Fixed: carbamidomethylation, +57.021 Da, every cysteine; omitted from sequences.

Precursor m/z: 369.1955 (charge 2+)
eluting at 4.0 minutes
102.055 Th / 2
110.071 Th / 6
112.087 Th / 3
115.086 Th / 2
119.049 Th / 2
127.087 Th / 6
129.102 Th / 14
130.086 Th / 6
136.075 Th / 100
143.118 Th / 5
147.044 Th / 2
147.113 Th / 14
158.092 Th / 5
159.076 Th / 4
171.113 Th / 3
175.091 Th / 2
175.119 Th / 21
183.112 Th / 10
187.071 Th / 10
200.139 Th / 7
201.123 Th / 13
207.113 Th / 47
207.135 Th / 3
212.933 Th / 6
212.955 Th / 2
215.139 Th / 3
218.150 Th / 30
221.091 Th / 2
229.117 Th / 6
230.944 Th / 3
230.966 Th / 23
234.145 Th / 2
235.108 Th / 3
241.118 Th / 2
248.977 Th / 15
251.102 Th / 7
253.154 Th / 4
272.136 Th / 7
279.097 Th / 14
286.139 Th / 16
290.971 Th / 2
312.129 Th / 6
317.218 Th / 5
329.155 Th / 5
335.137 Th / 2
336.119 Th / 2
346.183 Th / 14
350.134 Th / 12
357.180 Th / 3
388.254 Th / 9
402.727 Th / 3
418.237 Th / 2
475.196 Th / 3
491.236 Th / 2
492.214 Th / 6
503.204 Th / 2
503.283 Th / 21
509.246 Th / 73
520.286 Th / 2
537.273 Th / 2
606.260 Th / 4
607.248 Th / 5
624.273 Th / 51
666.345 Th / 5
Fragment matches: 147.113 = y1 +K, 218.150 = y2 +A, 317.218 = y3 +V, 388.254 = y4 +A, 503.283 = y5 +D, 666.345 = y6 +Y, 235.108 = b2 +AY, 350.134 = b3 +D, 129.102 = y1-H2O, 130.086 = y1-NH3, 200.139 = y2-H2O, 201.123 = y2-NH3, 207.113 = a2, 286.139 = int. DAV, 136.075 = Y immonium
Top hit: AYDAVAK
Reliability: 0.99
Other possibilities: none
Modifications: none; Molecular formula: C33H52N8O11; Monoisotopic mass: 736.3756 Da; Matched intensity: 45%; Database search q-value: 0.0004; Residues the ladder does not order: none

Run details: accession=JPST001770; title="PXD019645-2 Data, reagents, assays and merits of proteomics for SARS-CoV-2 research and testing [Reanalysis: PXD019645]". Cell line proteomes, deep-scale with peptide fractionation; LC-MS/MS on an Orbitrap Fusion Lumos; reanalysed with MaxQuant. Protease for the digest: trypsin. The instrument was Orbitrap Fusion Lumos.